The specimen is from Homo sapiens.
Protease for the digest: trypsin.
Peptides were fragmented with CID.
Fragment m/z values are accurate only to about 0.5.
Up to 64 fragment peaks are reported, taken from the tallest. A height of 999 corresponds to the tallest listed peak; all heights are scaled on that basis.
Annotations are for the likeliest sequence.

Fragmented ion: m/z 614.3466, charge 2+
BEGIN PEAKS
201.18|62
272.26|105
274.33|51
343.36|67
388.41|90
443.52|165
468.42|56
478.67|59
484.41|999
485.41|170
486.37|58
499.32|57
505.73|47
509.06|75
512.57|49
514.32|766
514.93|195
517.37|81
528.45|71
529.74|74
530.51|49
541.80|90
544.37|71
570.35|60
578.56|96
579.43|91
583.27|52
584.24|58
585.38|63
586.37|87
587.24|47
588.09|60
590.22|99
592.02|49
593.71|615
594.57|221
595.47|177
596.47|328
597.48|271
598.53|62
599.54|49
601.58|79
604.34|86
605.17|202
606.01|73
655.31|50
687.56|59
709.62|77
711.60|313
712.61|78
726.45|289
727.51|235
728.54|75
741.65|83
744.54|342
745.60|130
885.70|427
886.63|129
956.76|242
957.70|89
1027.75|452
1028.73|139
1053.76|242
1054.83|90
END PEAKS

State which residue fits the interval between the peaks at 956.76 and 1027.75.
The peaks are 70.99 apart, matching alanine (A) with residue mass 71.04.

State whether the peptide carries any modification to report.
Yes. To report: propionamide on C5.

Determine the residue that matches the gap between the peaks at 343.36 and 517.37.
Spacing 174.01 -> cysteine (C) with propionamide, residue mass 174.05.

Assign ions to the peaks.
274.33 = y2+ +VR, 484.41 = y4+ +PI, 711.60 = y6+ +NL, 885.70 = y7+ +C[Propionamide], 443.52 = y7++, 956.76 = y8+ +A, 1027.75 = y9+ +A, 514.32 = y9++, 201.18 = b2+ +TV, 272.26 = b3+ +A, 343.36 = b4+ +A, 517.37 = b5+ +C[Propionamide], 744.54 = b7+ +NL, 1053.76 = b10+ +PIV, 499.32 = b5-H2O+, 726.45 = b7-H2O+, 485.41 = y4+ 13C, 712.61 = y6+ 13C, 745.60 = b7+ 13C, 886.63 = y7+ 13C, 957.70 = y8+ 13C, 1028.73 = y9+ 13C, 1054.83 = b10+ 13C

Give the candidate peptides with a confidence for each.
TVAAC[Propionamide]NLPIVR
Assignment confidence: 90%